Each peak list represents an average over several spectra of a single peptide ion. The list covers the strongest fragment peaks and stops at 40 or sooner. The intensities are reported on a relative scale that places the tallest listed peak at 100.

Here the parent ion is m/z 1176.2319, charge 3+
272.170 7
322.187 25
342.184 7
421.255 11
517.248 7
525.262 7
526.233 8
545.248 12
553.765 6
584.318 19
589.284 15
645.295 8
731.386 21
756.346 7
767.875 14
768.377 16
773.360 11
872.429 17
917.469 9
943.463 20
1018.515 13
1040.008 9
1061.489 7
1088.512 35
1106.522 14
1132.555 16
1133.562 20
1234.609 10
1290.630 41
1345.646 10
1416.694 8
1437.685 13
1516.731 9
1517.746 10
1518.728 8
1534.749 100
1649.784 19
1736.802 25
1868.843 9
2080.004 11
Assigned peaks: 322.187: y2, 421.255: y3, 584.318: y4, 731.386: y5, 917.469: y6, 1018.515: y7, 1133.562: y8, 1234.609: y9, 768.377: y12²⁺, 1868.843: y15, 1040.008: y17²⁺, 517.248: b5, 645.295: b6, 773.360: b7, 872.429: b8, 943.463: b9, 1106.522: b10, 1290.630: b12, 1517.746: y12-H2O, 1518.728: y12-NH3, 756.346: b7-NH3, 1088.512: b10-H2O, 342.184: internal PLM
Possible sequences: {"VGMTQQQVAYALGTPLMSDPFGTN[+0.9840]TWFYVFR": 0.99}
Elemental formula: C163H236N38O46S2

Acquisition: organism=Escherichia coli. Fragmentation technique: HCD.